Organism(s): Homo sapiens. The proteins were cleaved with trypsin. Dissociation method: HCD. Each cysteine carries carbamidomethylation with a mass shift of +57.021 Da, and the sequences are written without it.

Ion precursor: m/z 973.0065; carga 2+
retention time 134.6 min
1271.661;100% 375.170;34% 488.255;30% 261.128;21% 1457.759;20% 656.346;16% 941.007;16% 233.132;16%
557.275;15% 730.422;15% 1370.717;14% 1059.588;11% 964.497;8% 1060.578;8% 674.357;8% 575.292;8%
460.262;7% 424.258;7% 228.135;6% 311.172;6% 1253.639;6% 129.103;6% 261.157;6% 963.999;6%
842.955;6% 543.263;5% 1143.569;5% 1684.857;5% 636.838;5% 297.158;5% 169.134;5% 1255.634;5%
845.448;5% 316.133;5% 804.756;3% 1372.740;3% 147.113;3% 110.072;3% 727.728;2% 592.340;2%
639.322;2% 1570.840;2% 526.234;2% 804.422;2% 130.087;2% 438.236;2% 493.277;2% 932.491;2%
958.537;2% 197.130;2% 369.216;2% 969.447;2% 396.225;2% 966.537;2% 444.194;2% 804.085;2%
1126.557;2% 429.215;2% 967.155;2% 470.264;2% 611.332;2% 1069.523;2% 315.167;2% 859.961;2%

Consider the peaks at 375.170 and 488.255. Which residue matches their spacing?
Observed difference: 113.085. Matching residue: leucine or isoleucine (L/I). Residue mass: 113.084.

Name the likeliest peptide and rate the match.
M[+15.9949]INLSVPDTIDERAINK, 99%

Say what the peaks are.
1271.661 y11; 375.170 b3; 488.255 b4; 261.128 b2; 1457.759 y13; 656.346 b6-18; 941.007 precursor-64^2; 233.132 a2; 557.275 b5-18; 730.422 y6; 1370.717 y12; 1059.588 y9; 964.497 precursor-17^2; 674.357 b6; 575.292 b5; 460.262 a4; 424.258 b4-64; 228.135 int IN; 311.172 b3-64; 1253.639 y11-18; 129.103 y1-18; 261.157 y2; 963.999 precursor-18^2; 842.955 y15^2; 1684.857 b15; 297.158 int NLS-18; 845.448 y7; 147.113 y1; 1570.840 y14; 130.087 y1-17; 958.537 y8; 197.130 b2-64; 315.167 int NLS

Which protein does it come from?
Plastin-3 (PLS3, P13797), residues 169 to 185.